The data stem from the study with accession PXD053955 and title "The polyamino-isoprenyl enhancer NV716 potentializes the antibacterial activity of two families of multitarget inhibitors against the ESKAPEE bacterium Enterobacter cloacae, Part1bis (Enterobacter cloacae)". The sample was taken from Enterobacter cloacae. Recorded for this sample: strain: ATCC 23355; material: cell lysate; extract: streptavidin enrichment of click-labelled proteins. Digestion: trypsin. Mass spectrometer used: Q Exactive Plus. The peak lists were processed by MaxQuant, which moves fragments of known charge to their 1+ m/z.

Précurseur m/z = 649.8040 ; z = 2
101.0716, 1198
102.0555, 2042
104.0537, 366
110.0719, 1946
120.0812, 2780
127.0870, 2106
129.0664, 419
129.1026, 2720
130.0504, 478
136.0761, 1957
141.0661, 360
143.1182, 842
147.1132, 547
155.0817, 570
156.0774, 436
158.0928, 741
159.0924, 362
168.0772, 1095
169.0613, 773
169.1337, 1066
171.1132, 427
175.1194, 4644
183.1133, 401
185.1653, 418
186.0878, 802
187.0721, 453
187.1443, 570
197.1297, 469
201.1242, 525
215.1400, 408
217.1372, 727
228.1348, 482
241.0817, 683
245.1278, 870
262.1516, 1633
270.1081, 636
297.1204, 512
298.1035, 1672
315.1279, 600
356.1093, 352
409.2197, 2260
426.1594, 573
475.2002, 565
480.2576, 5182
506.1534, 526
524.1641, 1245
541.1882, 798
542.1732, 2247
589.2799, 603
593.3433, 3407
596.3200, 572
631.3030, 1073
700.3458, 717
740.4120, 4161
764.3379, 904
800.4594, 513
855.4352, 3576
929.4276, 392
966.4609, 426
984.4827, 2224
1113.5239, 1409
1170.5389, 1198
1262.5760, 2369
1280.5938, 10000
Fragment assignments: {"y(4)": 480.2576, "y(1)": 175.1194, "y(6)": 740.4120, "y(7)": 855.4352, "y(5)": 593.3433, "immonium F": 120.0812, "y(3)": 409.2197, "b(5)-NH3": 542.1732, "y(8)": 984.4827, "immonium E": 102.0555, "b(3)-NH3": 298.1035, "y(2)": 262.1516, "y(9)": 1113.5239, "a(1)": 101.0716, "y(10)": 1170.5389, "b(2)-H2O": 168.0772, "y(2)-NH3": 245.1278, "b(2)": 186.0878, "b(5)-H2O": 541.1882, "b(2)-NH3": 169.0613, "a(2)": 158.0928, "b(3)": 315.1279, "b(4)-H2O": 426.1594, "b(3)-H2O": 297.1204, "internal GE": 187.0721, "y(8)-H2O": 966.4609}
Peptide candidates: {"QGEEDFLAFSR": 0.99}
Molecular formula: C57H83N15O20
Monoisotopic mass: 1297.5939 Da
Error: -0.3 ppm
Matched intensity: 54%
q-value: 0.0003
Observed mass: 1297.593 Da
Order not shown by the fragments: none